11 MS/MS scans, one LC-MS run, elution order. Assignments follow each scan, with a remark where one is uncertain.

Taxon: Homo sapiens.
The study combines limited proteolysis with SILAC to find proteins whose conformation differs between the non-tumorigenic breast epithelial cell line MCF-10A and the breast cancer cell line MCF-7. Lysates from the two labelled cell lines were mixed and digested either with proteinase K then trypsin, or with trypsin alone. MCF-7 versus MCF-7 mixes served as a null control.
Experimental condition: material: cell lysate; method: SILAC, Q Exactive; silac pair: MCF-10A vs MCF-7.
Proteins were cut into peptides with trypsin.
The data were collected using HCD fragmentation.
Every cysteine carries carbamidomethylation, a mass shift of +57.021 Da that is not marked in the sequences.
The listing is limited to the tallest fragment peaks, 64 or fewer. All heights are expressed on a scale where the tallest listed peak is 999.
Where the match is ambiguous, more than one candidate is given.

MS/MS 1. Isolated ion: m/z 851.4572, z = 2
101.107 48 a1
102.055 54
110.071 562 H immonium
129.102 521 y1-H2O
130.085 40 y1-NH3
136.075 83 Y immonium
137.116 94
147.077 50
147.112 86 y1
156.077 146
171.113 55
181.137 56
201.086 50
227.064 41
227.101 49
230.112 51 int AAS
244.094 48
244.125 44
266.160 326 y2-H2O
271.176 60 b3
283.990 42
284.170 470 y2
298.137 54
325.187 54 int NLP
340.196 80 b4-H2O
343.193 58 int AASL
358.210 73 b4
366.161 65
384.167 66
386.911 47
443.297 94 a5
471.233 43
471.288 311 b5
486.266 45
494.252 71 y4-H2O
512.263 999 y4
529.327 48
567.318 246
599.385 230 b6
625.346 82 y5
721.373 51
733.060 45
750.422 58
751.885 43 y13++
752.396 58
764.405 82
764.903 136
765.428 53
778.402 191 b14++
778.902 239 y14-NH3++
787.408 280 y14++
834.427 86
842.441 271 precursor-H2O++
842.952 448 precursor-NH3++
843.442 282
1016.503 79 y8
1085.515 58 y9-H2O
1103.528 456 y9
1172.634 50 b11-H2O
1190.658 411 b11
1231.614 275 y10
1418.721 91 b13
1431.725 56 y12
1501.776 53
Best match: KAASLKSNYNLPMHK
Match confidence: 0.99

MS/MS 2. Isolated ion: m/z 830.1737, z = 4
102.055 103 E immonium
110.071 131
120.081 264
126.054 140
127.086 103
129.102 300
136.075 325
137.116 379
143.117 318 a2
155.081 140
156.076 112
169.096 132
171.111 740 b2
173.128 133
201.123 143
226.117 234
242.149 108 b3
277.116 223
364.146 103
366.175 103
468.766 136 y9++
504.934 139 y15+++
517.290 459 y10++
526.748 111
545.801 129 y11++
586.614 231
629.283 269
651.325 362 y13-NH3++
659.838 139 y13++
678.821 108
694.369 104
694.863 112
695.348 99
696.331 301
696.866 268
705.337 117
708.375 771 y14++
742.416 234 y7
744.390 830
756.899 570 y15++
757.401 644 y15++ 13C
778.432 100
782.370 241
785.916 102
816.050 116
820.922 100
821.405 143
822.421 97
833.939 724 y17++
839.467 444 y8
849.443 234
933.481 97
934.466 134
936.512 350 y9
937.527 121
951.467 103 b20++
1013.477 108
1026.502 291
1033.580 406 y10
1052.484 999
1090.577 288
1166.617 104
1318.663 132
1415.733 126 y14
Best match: VAAPQDGSPRVPASETSPGPPPMGPPPPSSKAPR at M+1
Match confidence: 0.90

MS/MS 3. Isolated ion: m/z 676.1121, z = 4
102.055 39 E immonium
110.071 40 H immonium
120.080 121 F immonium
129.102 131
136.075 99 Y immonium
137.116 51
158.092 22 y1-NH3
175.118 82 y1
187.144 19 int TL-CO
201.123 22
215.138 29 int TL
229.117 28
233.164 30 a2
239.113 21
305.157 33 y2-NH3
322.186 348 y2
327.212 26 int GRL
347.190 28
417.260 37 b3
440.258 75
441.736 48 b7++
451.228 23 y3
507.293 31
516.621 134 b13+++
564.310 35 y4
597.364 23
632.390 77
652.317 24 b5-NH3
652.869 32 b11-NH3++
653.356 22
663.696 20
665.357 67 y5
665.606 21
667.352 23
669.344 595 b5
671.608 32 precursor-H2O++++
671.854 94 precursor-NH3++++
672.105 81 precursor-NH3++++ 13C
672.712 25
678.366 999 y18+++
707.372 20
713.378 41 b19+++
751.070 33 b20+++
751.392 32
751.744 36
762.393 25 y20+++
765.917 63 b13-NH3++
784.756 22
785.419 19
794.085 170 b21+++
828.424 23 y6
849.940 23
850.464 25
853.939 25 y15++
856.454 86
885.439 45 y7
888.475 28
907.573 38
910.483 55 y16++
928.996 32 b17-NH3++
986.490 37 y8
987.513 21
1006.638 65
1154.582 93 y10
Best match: FLRHDGRLVARPEPATGYTLEFR
Match confidence: 0.99

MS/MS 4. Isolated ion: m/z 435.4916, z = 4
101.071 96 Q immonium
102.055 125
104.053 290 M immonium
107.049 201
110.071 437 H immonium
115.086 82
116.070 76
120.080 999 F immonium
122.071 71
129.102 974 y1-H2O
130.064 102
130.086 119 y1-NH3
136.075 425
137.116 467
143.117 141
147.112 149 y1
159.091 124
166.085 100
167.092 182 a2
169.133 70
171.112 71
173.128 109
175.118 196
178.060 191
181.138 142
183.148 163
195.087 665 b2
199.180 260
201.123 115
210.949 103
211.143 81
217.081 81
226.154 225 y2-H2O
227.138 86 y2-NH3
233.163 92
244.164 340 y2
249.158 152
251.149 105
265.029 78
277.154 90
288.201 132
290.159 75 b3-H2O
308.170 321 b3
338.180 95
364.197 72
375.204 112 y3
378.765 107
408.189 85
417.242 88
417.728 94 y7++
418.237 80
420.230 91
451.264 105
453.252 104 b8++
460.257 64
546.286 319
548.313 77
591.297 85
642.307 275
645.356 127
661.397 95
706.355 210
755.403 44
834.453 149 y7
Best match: GHLPKLQMPSFKMPK
Match confidence: 0.90

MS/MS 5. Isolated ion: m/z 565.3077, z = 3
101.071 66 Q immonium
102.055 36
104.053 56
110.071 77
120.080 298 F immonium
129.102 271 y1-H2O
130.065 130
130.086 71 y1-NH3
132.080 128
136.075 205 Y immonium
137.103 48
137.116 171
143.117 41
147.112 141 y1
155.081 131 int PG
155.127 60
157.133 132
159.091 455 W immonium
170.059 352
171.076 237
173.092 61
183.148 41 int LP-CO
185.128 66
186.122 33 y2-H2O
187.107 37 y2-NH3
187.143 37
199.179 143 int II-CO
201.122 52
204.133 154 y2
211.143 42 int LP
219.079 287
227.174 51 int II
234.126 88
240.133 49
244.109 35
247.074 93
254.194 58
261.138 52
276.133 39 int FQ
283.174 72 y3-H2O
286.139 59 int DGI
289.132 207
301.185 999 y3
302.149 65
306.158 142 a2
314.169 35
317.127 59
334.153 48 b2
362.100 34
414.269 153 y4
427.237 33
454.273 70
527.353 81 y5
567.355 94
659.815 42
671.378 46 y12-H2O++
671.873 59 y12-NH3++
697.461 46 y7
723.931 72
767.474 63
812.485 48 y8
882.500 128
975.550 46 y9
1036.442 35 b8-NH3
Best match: WFQQKYDGIILPGK at M+1
Match confidence: 0.90

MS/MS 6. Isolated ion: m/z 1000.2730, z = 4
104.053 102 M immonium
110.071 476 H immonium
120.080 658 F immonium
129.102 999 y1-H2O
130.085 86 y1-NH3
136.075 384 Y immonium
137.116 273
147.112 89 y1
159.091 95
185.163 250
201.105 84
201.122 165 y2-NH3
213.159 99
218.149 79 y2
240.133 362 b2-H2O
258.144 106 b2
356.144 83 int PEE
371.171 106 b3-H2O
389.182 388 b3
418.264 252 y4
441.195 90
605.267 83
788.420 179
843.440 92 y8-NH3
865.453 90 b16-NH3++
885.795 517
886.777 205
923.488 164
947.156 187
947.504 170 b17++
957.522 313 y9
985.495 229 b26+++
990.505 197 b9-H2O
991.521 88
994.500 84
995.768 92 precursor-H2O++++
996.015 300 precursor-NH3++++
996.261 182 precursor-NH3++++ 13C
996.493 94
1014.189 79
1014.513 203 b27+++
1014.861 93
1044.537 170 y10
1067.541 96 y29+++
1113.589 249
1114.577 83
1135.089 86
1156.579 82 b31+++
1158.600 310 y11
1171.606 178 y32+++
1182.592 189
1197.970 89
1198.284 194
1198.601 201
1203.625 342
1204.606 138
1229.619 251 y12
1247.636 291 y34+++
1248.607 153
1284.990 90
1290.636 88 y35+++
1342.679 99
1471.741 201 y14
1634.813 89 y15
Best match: KEMPPTNPIRLGLALN(deam)FSVFHYEIANSPEEAISLAK
Match confidence: 0.40
Alternatives: KEMPPTN(deam)PIRLGLALNFSVFHYEIANSPEEAISLAK 0.40; KEMPPTNPIRLGLALNFSVFHYEIANSPEEAISLAK at M+1 0.10

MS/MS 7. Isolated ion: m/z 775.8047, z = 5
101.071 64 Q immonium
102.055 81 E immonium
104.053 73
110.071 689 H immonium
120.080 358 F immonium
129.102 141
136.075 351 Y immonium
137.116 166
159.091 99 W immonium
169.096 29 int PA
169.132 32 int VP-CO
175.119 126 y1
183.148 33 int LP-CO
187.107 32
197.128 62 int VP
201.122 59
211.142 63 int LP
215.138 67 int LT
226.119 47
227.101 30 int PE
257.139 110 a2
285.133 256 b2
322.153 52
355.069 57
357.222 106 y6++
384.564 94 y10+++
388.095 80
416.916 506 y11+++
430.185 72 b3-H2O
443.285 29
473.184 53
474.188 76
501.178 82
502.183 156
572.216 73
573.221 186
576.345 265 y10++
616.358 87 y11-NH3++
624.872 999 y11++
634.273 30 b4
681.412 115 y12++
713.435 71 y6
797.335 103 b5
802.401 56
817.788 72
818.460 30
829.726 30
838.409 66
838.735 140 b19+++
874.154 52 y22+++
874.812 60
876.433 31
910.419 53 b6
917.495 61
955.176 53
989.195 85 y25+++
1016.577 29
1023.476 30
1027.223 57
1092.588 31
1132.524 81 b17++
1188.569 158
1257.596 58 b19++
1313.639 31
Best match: HFYWYLTN(deam)EGIQYLRDYLHLPPEIVPATLRR
Match confidence: 0.50
Alternatives: HFYWYLTNEGIQ(deam)YLRDYLHLPPEIVPATLRR 0.30; HFYWYLTNEGIQYLRDYLHLPPEIVPATLRR at M+1 0.10

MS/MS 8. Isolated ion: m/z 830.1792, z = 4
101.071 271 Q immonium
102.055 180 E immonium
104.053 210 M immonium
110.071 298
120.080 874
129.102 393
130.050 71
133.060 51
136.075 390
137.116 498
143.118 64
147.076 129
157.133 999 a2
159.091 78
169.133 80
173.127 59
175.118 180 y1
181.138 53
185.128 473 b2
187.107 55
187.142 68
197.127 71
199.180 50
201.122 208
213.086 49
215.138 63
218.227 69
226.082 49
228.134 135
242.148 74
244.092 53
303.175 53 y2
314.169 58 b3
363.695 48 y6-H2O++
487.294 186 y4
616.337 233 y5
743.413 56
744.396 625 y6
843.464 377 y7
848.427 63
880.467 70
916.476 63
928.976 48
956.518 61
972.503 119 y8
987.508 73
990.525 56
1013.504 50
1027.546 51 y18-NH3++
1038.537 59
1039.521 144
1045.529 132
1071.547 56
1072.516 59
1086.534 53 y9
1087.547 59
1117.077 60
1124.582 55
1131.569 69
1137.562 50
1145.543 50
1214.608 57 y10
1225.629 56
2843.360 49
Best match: AIESMEQQLSELKKTLSSVQNEVQEALQR at M+1
Match confidence: 0.85
Alternatives: other 0.15

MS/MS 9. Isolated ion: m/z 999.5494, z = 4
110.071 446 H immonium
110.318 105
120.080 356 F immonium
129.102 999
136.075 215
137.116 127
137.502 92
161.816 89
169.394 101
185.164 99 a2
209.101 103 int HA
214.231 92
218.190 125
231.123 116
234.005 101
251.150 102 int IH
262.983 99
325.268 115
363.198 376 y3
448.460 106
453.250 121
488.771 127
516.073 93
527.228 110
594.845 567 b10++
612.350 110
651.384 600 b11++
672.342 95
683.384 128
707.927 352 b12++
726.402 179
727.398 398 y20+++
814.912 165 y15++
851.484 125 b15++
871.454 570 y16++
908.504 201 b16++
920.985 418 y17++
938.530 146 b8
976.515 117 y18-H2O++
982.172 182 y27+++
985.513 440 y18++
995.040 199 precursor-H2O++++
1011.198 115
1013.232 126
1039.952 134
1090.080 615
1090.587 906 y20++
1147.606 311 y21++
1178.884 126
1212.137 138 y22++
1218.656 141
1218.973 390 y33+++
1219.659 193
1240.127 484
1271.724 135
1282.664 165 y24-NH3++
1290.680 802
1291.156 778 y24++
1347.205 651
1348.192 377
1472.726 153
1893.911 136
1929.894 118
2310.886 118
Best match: IVKHAFEIIHLLTGENPLQ(deam)VLVNAIINSGPREDSTR
Match confidence: 0.60
Alternatives: IVKHAFEIIHLLTGENPLQVLVNAIINSGPREDSTR at M+1 0.25

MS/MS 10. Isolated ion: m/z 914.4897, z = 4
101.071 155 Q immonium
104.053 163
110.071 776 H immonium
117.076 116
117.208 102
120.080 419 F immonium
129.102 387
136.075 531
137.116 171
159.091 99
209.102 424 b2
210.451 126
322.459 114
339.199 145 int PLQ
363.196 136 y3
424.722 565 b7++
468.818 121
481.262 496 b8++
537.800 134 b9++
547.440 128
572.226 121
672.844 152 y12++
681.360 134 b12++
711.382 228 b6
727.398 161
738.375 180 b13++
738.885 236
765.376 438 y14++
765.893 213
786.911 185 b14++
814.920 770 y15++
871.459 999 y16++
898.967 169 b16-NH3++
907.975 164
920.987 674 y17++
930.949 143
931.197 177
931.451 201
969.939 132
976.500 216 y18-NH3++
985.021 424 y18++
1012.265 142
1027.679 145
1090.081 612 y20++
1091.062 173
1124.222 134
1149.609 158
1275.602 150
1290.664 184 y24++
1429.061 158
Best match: HAFEIIHLLTGENPLQVLVNAIINSGPREDSTR at M+1
Match confidence: 0.90

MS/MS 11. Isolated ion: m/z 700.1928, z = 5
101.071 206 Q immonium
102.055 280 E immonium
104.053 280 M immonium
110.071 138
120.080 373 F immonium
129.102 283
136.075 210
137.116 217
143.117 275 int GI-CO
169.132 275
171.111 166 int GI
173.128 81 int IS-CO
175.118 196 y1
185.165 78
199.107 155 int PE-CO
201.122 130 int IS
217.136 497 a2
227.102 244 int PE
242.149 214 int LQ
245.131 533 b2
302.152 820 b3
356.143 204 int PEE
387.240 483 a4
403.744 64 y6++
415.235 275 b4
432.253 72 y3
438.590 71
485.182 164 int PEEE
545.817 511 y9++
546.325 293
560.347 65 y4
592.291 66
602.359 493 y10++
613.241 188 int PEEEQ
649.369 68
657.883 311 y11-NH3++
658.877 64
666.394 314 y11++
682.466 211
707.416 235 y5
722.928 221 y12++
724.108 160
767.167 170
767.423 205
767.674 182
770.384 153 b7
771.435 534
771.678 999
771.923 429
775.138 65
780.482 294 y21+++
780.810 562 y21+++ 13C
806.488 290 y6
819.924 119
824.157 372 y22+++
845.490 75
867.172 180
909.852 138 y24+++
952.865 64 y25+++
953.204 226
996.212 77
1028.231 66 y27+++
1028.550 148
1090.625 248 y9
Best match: IMGIPEEEQMGLLRVISGVLQLGNIVFKKER
Match confidence: 0.99